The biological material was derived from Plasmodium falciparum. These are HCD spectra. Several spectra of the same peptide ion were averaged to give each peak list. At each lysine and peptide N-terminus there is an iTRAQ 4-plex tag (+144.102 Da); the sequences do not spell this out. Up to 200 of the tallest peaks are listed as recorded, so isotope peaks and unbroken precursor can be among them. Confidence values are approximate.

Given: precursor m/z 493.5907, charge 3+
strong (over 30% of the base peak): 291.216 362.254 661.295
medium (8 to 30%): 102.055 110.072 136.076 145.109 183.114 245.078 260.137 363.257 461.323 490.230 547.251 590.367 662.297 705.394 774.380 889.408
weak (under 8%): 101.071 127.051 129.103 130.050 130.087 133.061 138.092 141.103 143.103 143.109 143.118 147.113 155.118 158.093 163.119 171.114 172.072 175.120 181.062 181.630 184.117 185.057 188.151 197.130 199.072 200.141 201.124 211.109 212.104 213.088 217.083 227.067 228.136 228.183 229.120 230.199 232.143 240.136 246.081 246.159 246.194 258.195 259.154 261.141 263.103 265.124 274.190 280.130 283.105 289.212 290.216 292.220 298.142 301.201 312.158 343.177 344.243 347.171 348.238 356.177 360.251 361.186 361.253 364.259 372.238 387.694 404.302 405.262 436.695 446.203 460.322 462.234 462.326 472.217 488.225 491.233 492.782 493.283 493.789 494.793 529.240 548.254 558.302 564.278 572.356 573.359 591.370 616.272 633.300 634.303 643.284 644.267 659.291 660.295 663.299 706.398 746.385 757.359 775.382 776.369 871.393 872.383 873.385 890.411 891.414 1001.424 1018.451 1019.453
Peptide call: DTEGNLDEVAK - very high, 99%
Theoretical neutral mass: 1477.7504 Da | Intensity explained: 75% | Bonds covered: 10 of 10 | Order not fixed by the main ion series: none
Interpreted peaks: 102.055 (E immonium), 143.118 (internal-VA-28), 145.109 (tag ion), 171.114 (internal-VA), 172.072 (internal-GN), 181.630 (y2^2), 200.141 (internal-NL-28), 201.124 (internal-LD-28), 217.083 (internal-DE-28), 227.067 (internal-DE-18), 228.136 (internal-NL), 229.120 (internal-LD), 232.143 (a1), 245.078 (internal-DE), 246.081 (internal-DE 13C), 260.137 (b1), 261.141 (b1 13C), 274.190 (y1-17), 291.216 (y1), 292.220 (y1 13C), 343.177 (b2-18), 344.243 (y2-18), 361.186 (b2), 362.254 (y2), 363.257 (y2 13C), 364.259 (y2 13C2), 461.323 (y3), 462.234 (a3), 462.326 (y3 13C), 472.217 (b3-18), 490.230 (b3), 491.233 (b3 13C), 529.240 (b4-18), 547.251 (b4), 548.254 (b4 13C), 572.356 (y4-18), 573.359 (y4-18 13C), 590.367 (y4), 591.370 (y4 13C), 633.300 (a5), 634.303 (a5 13C), 643.284 (b5-18), 644.267 (b5-17), 661.295 (b5), 662.297 (b5 13C), 663.299 (b5 13C2), 705.394 (y5), 706.398 (y5 13C), 746.385 (a6), 757.359 (b6-17), 774.380 (b6), 775.382 (b6 13C), 871.393 (b7-18), 872.383 (b7-17), 873.385 (b7-17 13C), 889.408 (b7), 890.411 (b7 13C), 891.414 (b7 13C2), 1001.424 (b8-17), 1018.451 (b8), 1019.453 (b8 13C)